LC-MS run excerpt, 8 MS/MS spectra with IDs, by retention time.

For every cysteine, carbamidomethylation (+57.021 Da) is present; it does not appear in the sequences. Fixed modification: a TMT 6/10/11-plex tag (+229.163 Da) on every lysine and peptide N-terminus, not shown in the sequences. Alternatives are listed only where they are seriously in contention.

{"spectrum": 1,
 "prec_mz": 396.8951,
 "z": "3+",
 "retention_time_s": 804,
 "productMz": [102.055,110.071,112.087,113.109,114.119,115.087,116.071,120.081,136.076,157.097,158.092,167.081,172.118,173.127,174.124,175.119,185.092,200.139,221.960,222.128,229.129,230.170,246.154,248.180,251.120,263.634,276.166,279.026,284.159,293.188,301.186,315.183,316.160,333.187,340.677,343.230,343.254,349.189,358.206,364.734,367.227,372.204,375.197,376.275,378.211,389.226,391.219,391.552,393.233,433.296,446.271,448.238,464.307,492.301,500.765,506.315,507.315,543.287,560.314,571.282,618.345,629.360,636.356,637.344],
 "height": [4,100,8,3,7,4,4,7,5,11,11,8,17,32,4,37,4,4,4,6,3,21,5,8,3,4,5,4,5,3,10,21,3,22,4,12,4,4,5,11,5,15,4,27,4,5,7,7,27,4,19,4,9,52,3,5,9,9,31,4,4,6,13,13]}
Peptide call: YVHNLSAR
ID confidence: very high, 99%
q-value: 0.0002
Taxon: Oceanidesulfovibrio marinus
Neutral mass: 1187.663 Da
Assigned peaks:
175.119,y1
246.154,y2
333.187,y3
446.271,y4
560.314,y5
349.189,y6²⁺
393.233,b1
492.301,b2
629.360,b3
315.183,b3²⁺
372.204,b4²⁺
158.092,y1-NH3
229.129,y2-NH3
316.160,y3-NH3
543.287,y5-NH3
340.677,y6-NH3²⁺
464.307,a2
391.219,parent-NH3³⁺
110.071,immonium H
112.087,immonium R-NH3
136.076,immonium Y
230.170,tag ion
391.552,parent-NH3³⁺+i

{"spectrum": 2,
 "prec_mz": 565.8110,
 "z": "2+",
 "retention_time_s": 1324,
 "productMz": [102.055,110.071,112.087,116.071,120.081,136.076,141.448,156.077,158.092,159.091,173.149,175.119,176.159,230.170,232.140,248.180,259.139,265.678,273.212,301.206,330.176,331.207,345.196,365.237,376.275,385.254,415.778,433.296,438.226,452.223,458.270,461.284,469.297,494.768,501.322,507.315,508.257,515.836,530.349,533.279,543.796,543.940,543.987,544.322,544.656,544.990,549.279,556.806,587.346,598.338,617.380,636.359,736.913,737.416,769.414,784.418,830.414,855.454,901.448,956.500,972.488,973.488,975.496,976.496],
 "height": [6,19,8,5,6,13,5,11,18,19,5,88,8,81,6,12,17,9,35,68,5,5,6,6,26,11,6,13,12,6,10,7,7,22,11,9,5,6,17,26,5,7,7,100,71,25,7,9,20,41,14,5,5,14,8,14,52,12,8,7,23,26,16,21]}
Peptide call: APAEWATR
ID confidence: very high, 99%
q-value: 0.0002
Taxon: Oceanidesulfovibrio marinus
Neutral mass: 1129.607 Da
Assigned peaks:
175.119,y1
533.279,y4
830.414,y7
301.206,b1
469.297,b3
598.338,b4
784.418,b5
855.454,b6
956.500,b7
158.092,y1-NH3
259.139,y2-NH3
330.176,y3-NH3
273.212,a1
556.806,parent-H2O²⁺
102.055,immonium E
112.087,immonium R-NH3
159.091,immonium W
230.170,tag ion

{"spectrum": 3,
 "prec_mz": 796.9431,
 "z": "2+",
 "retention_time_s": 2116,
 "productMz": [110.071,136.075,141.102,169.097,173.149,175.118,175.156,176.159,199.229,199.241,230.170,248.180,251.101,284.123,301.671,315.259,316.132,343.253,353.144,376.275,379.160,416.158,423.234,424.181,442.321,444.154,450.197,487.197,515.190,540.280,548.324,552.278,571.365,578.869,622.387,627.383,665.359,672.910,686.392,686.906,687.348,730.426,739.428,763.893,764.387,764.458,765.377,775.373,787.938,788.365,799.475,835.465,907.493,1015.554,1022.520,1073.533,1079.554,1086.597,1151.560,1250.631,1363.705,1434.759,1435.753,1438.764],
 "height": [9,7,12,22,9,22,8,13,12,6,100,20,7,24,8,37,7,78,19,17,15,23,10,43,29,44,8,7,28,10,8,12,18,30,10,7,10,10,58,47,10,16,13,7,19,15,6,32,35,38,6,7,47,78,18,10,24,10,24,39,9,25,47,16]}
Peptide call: IVEDLKSESD
ID confidence: very high, 99%
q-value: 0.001
Neutral mass: 1591.872 Da
Assigned peaks:
907.493,y6
1022.520,y7
1151.560,y8
1250.631,y9
343.253,b1
442.321,b2
571.365,b3
686.392,b4
799.475,b5
578.869,b6²⁺
622.387,b7²⁺
686.906,b8²⁺
730.426,b9²⁺
315.259,a1
787.938,parent-H2O²⁺
230.170,tag ion

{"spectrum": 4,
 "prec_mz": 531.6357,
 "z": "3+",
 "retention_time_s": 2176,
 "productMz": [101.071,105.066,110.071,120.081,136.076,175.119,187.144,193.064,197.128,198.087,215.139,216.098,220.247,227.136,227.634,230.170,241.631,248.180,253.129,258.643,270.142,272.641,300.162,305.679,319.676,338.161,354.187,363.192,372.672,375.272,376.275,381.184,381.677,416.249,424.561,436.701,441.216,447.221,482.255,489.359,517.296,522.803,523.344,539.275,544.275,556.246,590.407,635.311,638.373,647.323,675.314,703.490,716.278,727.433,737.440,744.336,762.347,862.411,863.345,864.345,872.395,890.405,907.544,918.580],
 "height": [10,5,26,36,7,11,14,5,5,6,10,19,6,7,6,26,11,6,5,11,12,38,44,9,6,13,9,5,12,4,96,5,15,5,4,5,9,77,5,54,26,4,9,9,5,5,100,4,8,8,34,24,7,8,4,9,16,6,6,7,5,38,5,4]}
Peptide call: GCPMSQITLK
ID confidence: very high, 99%
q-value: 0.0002
Taxon: Oceanidesulfovibrio marinus
Neutral mass: 1591.885 Da
Assigned peaks:
376.275,y1
489.359,y2
590.407,y3
703.490,y4
918.580,y6
447.221,b2
544.275,b3
675.314,b4
762.347,b5
890.405,b6
744.336,b5-H2O
872.395,b6-H2O
647.323,a4
862.411,a6
187.144,IT-CO internal
197.128,IT-H2O internal
198.087,SQ-H2O internal
215.139,IT internal
216.098,SQ internal
101.071,immonium Q
230.170,tag ion
Looks chimeric with: WTPLFCDHER, 3+, precursor 530.60. Ions: y1 175.119, y3 441.216, b2 517.296, y4 556.246, y5 716.278, b4 727.433, y6 863.345

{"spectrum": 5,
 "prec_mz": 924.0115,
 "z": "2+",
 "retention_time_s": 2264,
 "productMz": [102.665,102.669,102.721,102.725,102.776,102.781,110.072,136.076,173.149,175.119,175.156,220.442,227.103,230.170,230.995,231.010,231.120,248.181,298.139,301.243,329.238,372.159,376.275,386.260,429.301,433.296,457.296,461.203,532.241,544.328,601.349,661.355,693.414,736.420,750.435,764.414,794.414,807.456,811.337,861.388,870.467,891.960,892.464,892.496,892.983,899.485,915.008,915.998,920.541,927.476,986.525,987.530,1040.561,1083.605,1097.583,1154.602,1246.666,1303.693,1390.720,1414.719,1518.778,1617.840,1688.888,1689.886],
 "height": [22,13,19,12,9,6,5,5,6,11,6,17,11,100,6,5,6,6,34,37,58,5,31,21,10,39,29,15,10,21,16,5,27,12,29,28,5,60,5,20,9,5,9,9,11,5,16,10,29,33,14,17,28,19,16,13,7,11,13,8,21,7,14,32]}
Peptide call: VGASGYYLGGPYGK
ID confidence: very high, 99%
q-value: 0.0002
Taxon: Oceanidesulfovibrio marinus
Neutral mass: 1846.008 Da
Assigned peaks:
376.275,y1
433.296,y2
693.414,y4
750.435,y5
807.456,y6
920.541,y7
1083.605,y8
1246.666,y9
1303.693,y10
1390.720,y11
1518.778,y13
329.238,b1
386.260,b2
457.296,b3
544.328,b4
601.349,b5
764.414,b6
927.476,b7
1040.561,b8
1097.583,b9
1154.602,b10
1414.719,b12
301.243,a1
429.301,a3
736.420,a6
899.485,a7
915.008,parent-H2O²⁺
136.076,immonium Y
230.170,tag ion

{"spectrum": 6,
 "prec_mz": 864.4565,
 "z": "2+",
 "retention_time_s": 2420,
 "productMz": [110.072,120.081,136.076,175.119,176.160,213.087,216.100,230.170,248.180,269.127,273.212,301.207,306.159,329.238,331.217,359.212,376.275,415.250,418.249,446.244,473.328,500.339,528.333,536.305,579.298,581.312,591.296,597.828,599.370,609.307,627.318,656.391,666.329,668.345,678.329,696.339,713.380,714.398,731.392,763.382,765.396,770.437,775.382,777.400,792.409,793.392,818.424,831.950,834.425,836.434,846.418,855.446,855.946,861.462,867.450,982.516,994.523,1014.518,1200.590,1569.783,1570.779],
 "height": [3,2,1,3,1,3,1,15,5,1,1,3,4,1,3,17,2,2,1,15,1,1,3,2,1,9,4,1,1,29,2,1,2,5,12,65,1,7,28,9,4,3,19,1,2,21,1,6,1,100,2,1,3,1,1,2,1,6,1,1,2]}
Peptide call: ANLADFPVHVEMR
ID confidence: high, 90%
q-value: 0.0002
Neutral mass: 1726.898 Da
Assigned peaks:
175.119,y1
306.159,y2
867.450,y7
1014.518,y8
1200.590,y10
301.207,b1
415.250,b2
528.333,b3
599.370,b4
714.398,b5
861.462,b6
597.828,b9²⁺
777.400,b12²⁺
273.212,a1
500.339,a3
855.446,parent-H2O²⁺
855.946,parent-NH3²⁺
110.072,immonium H
120.081,immonium F
230.170,tag ion

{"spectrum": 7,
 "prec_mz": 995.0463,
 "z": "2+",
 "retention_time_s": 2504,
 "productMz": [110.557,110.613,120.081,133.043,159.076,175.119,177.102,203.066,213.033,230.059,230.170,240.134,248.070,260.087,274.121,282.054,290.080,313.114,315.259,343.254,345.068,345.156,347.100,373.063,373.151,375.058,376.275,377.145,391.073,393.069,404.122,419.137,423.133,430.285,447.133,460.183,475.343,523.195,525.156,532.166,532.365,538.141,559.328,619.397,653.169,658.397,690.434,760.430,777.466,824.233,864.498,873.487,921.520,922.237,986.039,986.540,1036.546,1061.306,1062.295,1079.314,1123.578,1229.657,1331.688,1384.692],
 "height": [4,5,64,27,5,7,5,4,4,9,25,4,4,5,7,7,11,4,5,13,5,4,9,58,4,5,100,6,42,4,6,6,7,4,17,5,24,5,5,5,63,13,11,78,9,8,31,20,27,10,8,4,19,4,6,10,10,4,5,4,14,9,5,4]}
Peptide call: LSEVSQLQDSGLLQSR
ID confidence: high, 90%
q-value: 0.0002
Taxon: Oceanidesulfovibrio marinus
Neutral mass: 1988.078 Da
Assigned peaks:
175.119,y1
760.430,y7
1331.688,y12
343.254,b1
430.285,b2
559.328,b3
658.397,b4
873.487,b6
1229.657,b9
315.259,a1
986.039,parent-H2O²⁺
230.170,tag ion
986.540,parent-H2O²⁺+i

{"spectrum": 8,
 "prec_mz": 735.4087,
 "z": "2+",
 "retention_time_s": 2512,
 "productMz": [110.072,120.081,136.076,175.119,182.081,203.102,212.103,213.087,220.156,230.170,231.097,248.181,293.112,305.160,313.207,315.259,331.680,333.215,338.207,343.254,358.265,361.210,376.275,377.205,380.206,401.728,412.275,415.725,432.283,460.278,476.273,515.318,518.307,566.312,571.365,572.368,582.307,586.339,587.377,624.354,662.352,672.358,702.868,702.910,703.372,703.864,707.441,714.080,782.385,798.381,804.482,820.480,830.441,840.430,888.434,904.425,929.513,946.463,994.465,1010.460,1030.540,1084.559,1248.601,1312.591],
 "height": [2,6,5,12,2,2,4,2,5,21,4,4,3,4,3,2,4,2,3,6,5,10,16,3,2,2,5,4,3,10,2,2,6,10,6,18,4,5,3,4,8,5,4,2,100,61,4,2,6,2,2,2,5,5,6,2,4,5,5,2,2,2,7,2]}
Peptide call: LQDVFM(+15.99)DK
ID confidence: high, 90%
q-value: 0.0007
Taxon: Oceanidesulfovibrio marinus
Neutral mass: 1468.803 Da
Assigned peaks:
376.275,y1
343.254,b1
586.339,b3
358.265,y1-H2O
820.480,y5-CH4SO
1030.540,b7-CH4SO
315.259,a1
120.081,immonium F
230.170,tag ion

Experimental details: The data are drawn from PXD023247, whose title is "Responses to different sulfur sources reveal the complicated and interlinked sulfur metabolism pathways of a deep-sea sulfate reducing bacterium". The sample was taken from Oceanidesulfovibrio marinus. Recorded for this sample: run type: fraction series; strain: CS1; material: cells. Digest: trypsin. Spectra were acquired by HCD fragmentation; the instrument was Q Exactive Plus.